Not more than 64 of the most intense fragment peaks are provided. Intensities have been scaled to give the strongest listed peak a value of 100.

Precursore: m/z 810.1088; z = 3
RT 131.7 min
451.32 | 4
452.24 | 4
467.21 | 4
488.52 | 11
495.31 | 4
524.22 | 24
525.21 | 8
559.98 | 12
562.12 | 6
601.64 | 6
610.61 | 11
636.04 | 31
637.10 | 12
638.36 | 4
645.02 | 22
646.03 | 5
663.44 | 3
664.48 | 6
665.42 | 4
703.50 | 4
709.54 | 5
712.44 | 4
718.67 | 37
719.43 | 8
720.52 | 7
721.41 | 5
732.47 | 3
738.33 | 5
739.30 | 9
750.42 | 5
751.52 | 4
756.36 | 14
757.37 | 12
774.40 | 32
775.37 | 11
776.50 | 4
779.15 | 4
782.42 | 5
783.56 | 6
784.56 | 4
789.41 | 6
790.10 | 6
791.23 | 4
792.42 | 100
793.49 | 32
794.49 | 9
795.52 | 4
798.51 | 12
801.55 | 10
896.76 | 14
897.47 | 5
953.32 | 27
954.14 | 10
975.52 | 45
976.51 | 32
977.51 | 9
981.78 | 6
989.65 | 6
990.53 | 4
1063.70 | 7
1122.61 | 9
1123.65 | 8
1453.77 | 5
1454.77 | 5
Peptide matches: {"(+304.21)-FLVEPVETSFPQLLGYER": 0.99}
Molecular formula: C108[13C]7H175N23[15N]2O32; Calculated mass: 2427.3011 Da; Precursor error: +1.4 ppm; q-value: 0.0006; Species: Rattus norvegicus; Precursor neutral mass: 2427.305 Da; Order not fixed by the main ion series: F1-V3, E4-V6, P11-Q12, Y16-R18
Ion assignments:
* 467.21 = y3 +YER
* 524.22 = y4 +G
* 750.42 = y6 +LL
* 975.52 = y8 +PQ
* 488.52 = y8^2
* 1122.61 = y9 +F
* 664.48 = b3 +(+304.21)-FLV
* 989.65 = b6 +EPV
* 559.98 = b7^2 +E
* 610.61 = b8^2 +T
* 1453.77 = b10 +SF
* 896.76 = b13^2 +PQL
* 953.32 = b14^2 +L
* 981.78 = b15^2 +G
* 732.47 = y6-H2O
* 645.02 = b9-H2O^2
* 718.67 = b10-H2O^2
* 525.21 = y4 iso1
* 976.51 = y8 iso1
* 990.53 = b6 iso1
* 1123.65 = y9 iso1
* 1454.77 = b10 iso1

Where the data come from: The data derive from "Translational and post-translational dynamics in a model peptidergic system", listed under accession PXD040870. The biological material was derived from Rattus norvegicus. The proteins underwent trypsin digestion. Acquisition details: instrument Orbitrap Fusion Lumos, fragmentation CID. Expect fragment mass errors of up to 0.5 m/z.